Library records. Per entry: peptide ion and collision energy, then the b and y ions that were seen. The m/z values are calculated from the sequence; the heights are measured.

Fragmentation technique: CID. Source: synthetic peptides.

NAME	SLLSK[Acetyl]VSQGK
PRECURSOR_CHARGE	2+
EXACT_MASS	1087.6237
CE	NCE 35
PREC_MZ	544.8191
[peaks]
201.123 → 22 <b2>
204.134 → 18 <y2>
314.207 → 22 <b3>
332.193 → 19 <y3>
344.703 → 1 <y6 2+>
388.219 → 3 <y7 2+>
401.239 → 12 <b4>
419.225 → 64 <y4>
444.761 → 100 <y8 2+>
501.303 → 3 <y9 2+>
518.293 → 43 <y5>
571.345 → 13 <b5>
670.413 → 38 <b6>
688.399 → 19 <y6>
757.445 → 18 <b7>
775.431 → 74 <y7>
885.504 → 31 <b8>
888.515 → 45 <y8>
942.525 → 7 <b9>
$$$$

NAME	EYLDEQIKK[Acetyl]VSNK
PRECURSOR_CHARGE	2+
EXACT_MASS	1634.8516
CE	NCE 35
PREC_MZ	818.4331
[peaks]
261.156 → 10 <y2>
293.113 → 18 <b2>
348.188 → 62 <y3>
373.232 → 8 <y6 2+>
406.197 → 2 <b3>
429.774 → 13 <y7 2+>
447.256 → 40 <y4>
493.803 → 9 <y8 2+>
510.256 → 5 <b8 2+>
521.224 → 13 <b4>
558.325 → 38 <y9 2+>
595.309 → 7 <b9 2+>
615.838 → 28 <y10 2+>
617.362 → 57 <y5>
644.843 → 36 <b10 2+>
650.267 → 10 <b5>
672.380 → 100 <y11 2+>
688.359 → 13 <b11 2+>
745.457 → 99 <y6>
753.912 → 82 <y12 2+>
778.325 → 33 <b6>
858.541 → 51 <y7>
891.409 → 27 <b7>
986.599 → 46 <y8>
1019.504 → 2 <b8>
1115.642 → 41 <y9>
1189.610 → 26 <b9>
1230.669 → 45 <y10>
1288.678 → 81 <b10>
1343.753 → 16 <y11>
1375.710 → 13 <b11>
1489.753 → 32 <b12>
1506.816 → 3 <y12>
$$$$

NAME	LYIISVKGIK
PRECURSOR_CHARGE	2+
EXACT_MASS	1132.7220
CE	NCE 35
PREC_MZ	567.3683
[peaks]
260.197 → 2 <y2>
277.155 → 70 <b2>
316.211 → 1 <y6 2+>
317.218 → 14 <y3>
372.753 → 4 <y7 2+>
390.239 → 34 <b3>
429.295 → 67 <y8 2+>
445.313 → 10 <y4>
503.323 → 6 <b4>
510.826 → 36 <y9 2+>
544.382 → 15 <y5>
590.355 → 2 <b5>
631.414 → 79 <y6>
689.423 → 2 <b6>
744.498 → 98 <y7>
817.518 → 1 <b7>
857.582 → 100 <y8>
874.540 → 3 <b8>
987.624 → 13 <b9>
1020.645 → 4 <y9>
$$$$

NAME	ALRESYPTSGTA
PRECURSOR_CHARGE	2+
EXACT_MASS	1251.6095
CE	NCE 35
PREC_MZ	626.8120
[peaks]
191.103 → 1 <y2>
248.124 → 2 <y3>
335.156 → 2 <y4>
341.230 → 11 <b3>
436.204 → 1 <y5>
470.272 → 2 <b4>
503.254 → 2 <b9 2+>
531.764 → 7 <b10 2+>
533.257 → 93 <y6>
534.751 → 23 <y10 2+>
557.304 → 9 <b5>
582.288 → 92 <b11 2+>
591.293 → 11 <y11 2+>
696.320 → 7 <y7>
720.367 → 100 <b6>
817.420 → 2 <b7>
912.395 → 3 <y9>
918.468 → 13 <b8>
1005.500 → 12 <b9>
1062.521 → 8 <b10>
1068.496 → 2 <y10>
$$$$

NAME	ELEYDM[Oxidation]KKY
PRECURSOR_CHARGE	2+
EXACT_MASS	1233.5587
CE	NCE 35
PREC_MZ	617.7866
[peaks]
310.176 → 6 <y2>
432.202 → 6 <y6 2+>
496.723 → 10 <y7 2+>
527.250 → 100 <b8 2+>
553.265 → 23 <y8 2+>
700.333 → 6 <y5>
863.397 → 13 <y6>
992.439 → 10 <y7>
$$$$

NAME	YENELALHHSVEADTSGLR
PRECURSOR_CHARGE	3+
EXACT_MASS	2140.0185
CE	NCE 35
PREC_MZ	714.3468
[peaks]
293.113 → 9 <b2>
345.224 → 1 <y3>
407.156 → 3 <b3>
432.257 → 3 <y4>
533.304 → 20 <y5>
536.199 → 6 <b4>
554.265 → 4 <b9 2+>
586.289 → 18 <y11 2+>
597.781 → 10 <b10 2+>
647.315 → 13 <b11 2+>
648.331 → 12 <y6>
649.283 → 6 <b5>
654.818 → 23 <y12 2+>
719.368 → 9 <y7>
720.320 → 4 <b6>
747.355 → 43 <b13 2+>
803.421 → 42 <y15 2+>
804.868 → 22 <b14 2+>
833.404 → 3 <b7>
848.411 → 29 <y8>
855.392 → 3 <b15 2+>
867.942 → 16 <y16 2+>
898.908 → 2 <b16 2+>
924.964 → 100 <y17 2+>
927.419 → 2 <b17 2+>
947.479 → 12 <y9>
970.463 → 6 <b8>
983.961 → 2 <b18 2+>
989.485 → 12 <y18 2+>
1034.511 → 15 <y10>
1107.522 → 3 <b9>
1171.570 → 10 <y11>
1308.629 → 2 <y12>
$$$$

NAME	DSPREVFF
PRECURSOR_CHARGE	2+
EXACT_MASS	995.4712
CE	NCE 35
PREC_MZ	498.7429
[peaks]
166.086 → 42 <y1>
203.066 → 9 <b2>
313.155 → 79 <y2>
342.669 → 2 <b6 2+>
397.713 → 73 <y6 2+>
412.223 → 2 <y3>
416.203 → 52 <b7 2+>
441.229 → 3 <y7 2+>
456.220 → 3 <b4>
541.266 → 2 <y4>
585.263 → 3 <b5>
684.331 → 81 <b6>
697.367 → 1 <y5>
794.420 → 32 <y6>
831.400 → 100 <b7>
$$$$

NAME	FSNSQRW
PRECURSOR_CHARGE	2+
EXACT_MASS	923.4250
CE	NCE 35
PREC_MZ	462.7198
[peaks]
205.097 → 29 <y1>
235.108 → 41 <b2>
345.670 → 14 <y5 2+>
349.151 → 7 <b3>
361.198 → 34 <y2>
389.186 → 9 <y6 2+>
436.183 → 22 <b4>
489.257 → 23 <y3>
564.241 → 6 <b5>
576.289 → 41 <y4>
690.332 → 100 <y5>
720.342 → 34 <b6>
777.364 → 23 <y6>
$$$$

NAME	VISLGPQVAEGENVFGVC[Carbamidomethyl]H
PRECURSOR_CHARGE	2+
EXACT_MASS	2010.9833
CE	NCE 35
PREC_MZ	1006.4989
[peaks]
300.192 → 2 <b3>
316.107 → 8 <y2>
413.276 → 2 <b4>
415.176 → 4 <y3>
470.297 → 5 <b5>
472.197 → 24 <y4>
509.724 → 2 <y9 2+>
567.350 → 1 <b6>
574.245 → 1 <y10 2+>
609.764 → 2 <y11 2+>
619.266 → 43 <y5>
659.298 → 1 <y12 2+>
695.409 → 5 <b7>
718.334 → 12 <y6>
723.328 → 2 <y13 2+>
771.854 → 41 <y14 2+>
794.477 → 17 <b8>
800.365 → 33 <y15 2+>
832.377 → 23 <y7>
856.907 → 50 <y16 2+>
865.514 → 10 <b9>
900.423 → 100 <y17 2+>
956.965 → 3 <y18 2+>
961.420 → 11 <y8>
994.557 → 6 <b10>
1018.441 → 42 <y9>
1051.578 → 2 <b11>
1147.484 → 34 <y10>
1180.621 → 6 <b12>
1218.521 → 77 <y11>
1294.664 → 4 <b13>
1317.589 → 15 <y12>
1393.732 → 17 <b14>
1445.648 → 1 <y13>
1540.801 → 10 <b15>
1542.701 → 29 <y14>
1597.822 → 2 <b16>
1599.722 → 26 <y15>
1696.891 → 6 <b17>
1799.838 → 2 <y17>
1856.921 → 2 <b18>
$$$$

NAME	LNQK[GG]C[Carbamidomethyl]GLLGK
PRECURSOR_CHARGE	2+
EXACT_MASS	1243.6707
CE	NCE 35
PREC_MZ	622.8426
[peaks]
204.134 → 19 <y2>
228.134 → 6 <b2>
317.218 → 28 <y3>
356.193 → 6 <b3>
430.302 → 7 <y4>
445.250 → 2 <y7 2+>
487.324 → 22 <y5>
509.279 → 40 <y8 2+>
521.279 → 4 <b8 2+>
549.790 → 3 <b9 2+>
566.301 → 100 <y9 2+>
598.331 → 17 <b4>
647.354 → 42 <y6>
758.361 → 9 <b5>
815.383 → 4 <b6>
889.492 → 31 <y7>
928.467 → 18 <b7>
1017.551 → 14 <y8>
1041.551 → 46 <b8>
1098.572 → 8 <b9>
1131.594 → 1 <y9>
$$$$

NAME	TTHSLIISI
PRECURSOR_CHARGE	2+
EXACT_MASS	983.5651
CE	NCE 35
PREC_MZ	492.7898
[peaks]
219.134 → 61 <y2>
332.218 → 20 <y3>
383.727 → 5 <b7 2+>
427.194 → 30 <b4>
445.302 → 4 <y4>
540.278 → 5 <b5>
653.362 → 37 <b6>
766.446 → 100 <b7>
853.478 → 30 <b8>
$$$$